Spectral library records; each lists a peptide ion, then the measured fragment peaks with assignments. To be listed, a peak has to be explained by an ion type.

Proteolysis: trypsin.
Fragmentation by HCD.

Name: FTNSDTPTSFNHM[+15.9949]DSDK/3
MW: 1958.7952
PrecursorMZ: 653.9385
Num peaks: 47
110.072 7 H immonium
120.081 100 F immonium
129.103 10 y1-H2O+
130.086 5 y1-NH3+
147.113 12 y1+
171.113 8 internal TP-CO
174.088 6 internal NS-CO
181.097 3 internal TP-H2O
185.056 3 internal SD-H2O
199.108 7 internal TP
202.083 13 internal NS
203.066 3 internal SD
216.098 10 internal TN
217.083 6 internal DT
221.129 44 a2+
231.113 9 b2-H2O+
249.123 15 b2+
262.140 4 y2+
286.103 4 internal SDT-H2O
299.098 3 internal NSD-H2O
304.113 4 internal SDT
317.109 4 internal NSD
345.155 3 b3-H2O+
349.172 15 y3+
418.157 8 internal TNSD
464.199 5 y4+
547.239 3 y5-CH4SO+
611.234 4 y5+
615.773 7 y11-CH4SO++
647.772 13 y11++
666.290 3 b12-H2O++
684.297 7 y6-CH4SO+
698.293 4 y12++
698.797 5 y12++ iso1
748.292 7 y6+
798.336 4 y7-CH4SO+
799.332 4 y14++
862.337 8 y7+
945.406 3 y8-CH4SO+
1009.411 5 y8+
1032.438 8 y9-CH4SO+
1096.438 7 y9+
1133.482 4 y10-CH4SO+
1197.482 7 y10+
1230.538 16 y11-CH4SO+
1277.508 3 y11-NH3+
1294.538 20 y11+
Confidence in the match: 0.99